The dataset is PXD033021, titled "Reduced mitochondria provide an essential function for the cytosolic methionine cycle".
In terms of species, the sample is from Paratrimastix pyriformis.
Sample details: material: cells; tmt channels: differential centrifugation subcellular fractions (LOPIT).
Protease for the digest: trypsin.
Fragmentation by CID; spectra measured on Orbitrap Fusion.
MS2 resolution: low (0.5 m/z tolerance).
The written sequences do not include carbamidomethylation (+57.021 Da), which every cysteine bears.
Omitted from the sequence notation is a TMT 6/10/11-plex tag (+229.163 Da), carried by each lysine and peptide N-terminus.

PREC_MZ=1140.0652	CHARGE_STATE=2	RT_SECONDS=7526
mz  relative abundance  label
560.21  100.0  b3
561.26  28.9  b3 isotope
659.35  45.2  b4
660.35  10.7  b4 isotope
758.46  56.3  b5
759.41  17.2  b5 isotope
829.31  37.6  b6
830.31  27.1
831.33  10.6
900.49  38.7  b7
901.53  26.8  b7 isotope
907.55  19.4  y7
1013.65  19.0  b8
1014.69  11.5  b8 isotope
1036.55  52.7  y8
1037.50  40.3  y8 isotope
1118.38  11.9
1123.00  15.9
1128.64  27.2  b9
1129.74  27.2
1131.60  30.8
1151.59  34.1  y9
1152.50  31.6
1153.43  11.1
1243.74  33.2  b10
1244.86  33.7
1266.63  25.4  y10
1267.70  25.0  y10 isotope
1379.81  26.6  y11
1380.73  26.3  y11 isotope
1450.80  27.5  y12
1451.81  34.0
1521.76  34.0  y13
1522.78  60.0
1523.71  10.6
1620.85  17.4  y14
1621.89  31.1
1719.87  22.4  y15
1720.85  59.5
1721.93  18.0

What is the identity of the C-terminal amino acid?
Arginine (R)

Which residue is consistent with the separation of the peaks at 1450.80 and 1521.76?
The gap equals 70.96 and corresponds to alanine (A), which has a residue mass of 71.04.

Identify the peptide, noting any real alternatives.
NTDVVAALDDEQCMSIIR - confident, 99%

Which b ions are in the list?
b3, b4, b5, b6, b7, b8, b9 and b10.

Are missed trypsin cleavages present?
The peptide contains none.

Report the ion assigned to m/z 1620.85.
What appears at m/z 1620.85 is y14, namely the last 14 residues (VAALDDEQCMSIIR), charge 1+.

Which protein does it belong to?
Trehalase (PAPYR_6111, A0ABQ8UFV5), residues 881 to 898.